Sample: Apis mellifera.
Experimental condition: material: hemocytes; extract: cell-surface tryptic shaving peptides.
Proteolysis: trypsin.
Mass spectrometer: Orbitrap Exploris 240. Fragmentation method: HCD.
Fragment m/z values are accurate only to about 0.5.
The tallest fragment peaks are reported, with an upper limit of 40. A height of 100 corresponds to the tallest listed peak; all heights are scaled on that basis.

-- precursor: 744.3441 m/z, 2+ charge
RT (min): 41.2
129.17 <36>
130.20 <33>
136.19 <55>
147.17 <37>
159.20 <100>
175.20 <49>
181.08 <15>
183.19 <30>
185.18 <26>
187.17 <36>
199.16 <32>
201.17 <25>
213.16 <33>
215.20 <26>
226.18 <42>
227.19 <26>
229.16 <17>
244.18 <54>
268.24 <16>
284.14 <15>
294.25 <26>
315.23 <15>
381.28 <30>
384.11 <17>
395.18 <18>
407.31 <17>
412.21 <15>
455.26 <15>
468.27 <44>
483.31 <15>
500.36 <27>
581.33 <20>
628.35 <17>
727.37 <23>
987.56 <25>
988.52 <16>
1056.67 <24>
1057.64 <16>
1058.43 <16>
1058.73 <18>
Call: ENWANEYLSSFK
Confidence: confident
Mods: none
Calculated monoisotopic mass: 1486.6729 Da
Mass error: +0.5 ppm
Intensity explained: 48%
Bonds covered: 7 of 11
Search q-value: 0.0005
Stretches of unproven order: E1-N2, W3-A4, N5-Y7
Assignments: y1 = 147.17 | y2 = 294.25 | y3 = 381.28 | y4 = 468.27 | y5 = 581.33 | y8 = 987.56 | b2 = 244.18 | y1-H2O = 129.17 | b2-H2O = 226.18 | b3-H2O = 412.21 | b4-H2O = 483.31 | b6-NH3 = 727.37 | immonium Y = 136.19 | immonium W = 159.20 | y8 13C = 988.52